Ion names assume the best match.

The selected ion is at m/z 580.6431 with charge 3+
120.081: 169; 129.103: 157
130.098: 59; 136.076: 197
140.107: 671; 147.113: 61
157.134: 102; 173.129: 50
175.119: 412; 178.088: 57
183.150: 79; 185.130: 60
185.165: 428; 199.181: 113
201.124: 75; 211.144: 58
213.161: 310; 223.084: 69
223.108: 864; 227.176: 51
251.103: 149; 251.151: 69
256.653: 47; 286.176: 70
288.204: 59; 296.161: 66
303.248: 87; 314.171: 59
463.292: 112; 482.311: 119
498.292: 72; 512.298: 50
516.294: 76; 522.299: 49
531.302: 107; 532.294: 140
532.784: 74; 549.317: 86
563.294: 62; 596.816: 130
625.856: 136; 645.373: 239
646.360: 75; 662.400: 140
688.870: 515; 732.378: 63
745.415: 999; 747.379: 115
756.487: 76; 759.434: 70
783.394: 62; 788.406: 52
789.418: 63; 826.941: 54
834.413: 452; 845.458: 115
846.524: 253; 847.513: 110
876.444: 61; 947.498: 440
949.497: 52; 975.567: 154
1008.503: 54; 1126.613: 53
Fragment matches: F immonium (120.081); Y immonium (136.076); y1 (175.119); internal-PL-CO (183.150); internal-PL (211.144); a2 (223.108); b2 (251.103); internal-K[+56.0262]E-CO (286.176); y2 (288.204); internal-K[+56.0262]E-H2O (296.161); internal-K[+56.0262]E (314.171); y4 (482.311); y8 2+ (532.294); y9 2+ (596.816); y5 (645.373); y10 2+ (688.870); y11 2+ (745.415); b12 2+ (783.394); y12 2+ (826.941)
Match: SYLK[+56.0262]EFRDYPPLR
Match confidence: high
Modifications: propionylation on K4 | Backbone bonds with an ion: 9 of 12 | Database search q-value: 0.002 | Protein: Very-long-chain enoyl-CoA reductase (TECR, Q9NZ01)

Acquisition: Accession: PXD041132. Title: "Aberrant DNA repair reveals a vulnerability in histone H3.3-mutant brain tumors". Sample from Homo sapiens. Total extracts run on SDS-PAGE; histone and SNAP-H3.3 bands excised, propionylated, trypsin digested, C8 StageTip cleaned; C18 nanoLC 50-min gradient, Q Exactive HF DDA top10. Protease for the digest: trypsin. Mass spectrometer Q Exactive HF, fragmentation HCD.